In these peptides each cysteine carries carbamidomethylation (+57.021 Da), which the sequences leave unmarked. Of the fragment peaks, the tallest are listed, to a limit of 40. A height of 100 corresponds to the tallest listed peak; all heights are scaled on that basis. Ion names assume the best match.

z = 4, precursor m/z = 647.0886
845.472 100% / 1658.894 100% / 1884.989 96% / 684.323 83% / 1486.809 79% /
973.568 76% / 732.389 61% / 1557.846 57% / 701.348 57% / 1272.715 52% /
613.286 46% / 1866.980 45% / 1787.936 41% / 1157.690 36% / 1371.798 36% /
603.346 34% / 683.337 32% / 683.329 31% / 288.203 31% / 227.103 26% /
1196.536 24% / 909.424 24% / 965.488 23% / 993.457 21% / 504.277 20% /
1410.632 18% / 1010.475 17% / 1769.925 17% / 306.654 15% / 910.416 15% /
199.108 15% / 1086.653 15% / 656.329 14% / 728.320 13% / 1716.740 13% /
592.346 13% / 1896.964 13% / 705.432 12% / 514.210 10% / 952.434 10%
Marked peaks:
288.203 → y2
504.277 → y4
603.346 → y5
732.389 → y6
845.472 → y7
973.568 → y8
1086.653 → y9
1157.690 → y10
1272.715 → y11
1486.809 → y13
1557.846 → y14
1658.894 → y15
1787.936 → y16
1884.989 → y17
701.348 → b7
1769.925 → y16-H2O
1866.980 → y17-H2O
613.286 → b6-NH3
306.654 → b6-H2O^2+
683.337 → b7-H2O
684.323 → b7-NH3
909.424 → b9-H2O
910.416 → b9-NH3
1010.475 → b10-H2O
1196.536 → b12-H2O
1410.632 → b14-H2O
199.108 → int(PE-CO)
227.103 → int(PE)
Proposed peptides:
  QHLHGGAPETADVDALKLEVSELR (confidence 99%)
Chemical formula: C111H181N33O38
Theoretical neutral mass: 2584.3245 Da
Bonds covered: 14 of 23
From protein: c-Myc-binding protein (NEMVEDRAFT_v1g236875, A7S2N6)
Residues: 51-74

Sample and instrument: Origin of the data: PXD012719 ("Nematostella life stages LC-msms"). Organism of origin: Nematostella vectensis. Proteolysis was carried out with trypsin. Instrument | Q Exactive. Peaks come from MaxQuant's processed lists, in which most multiply charged fragments are given as 1+.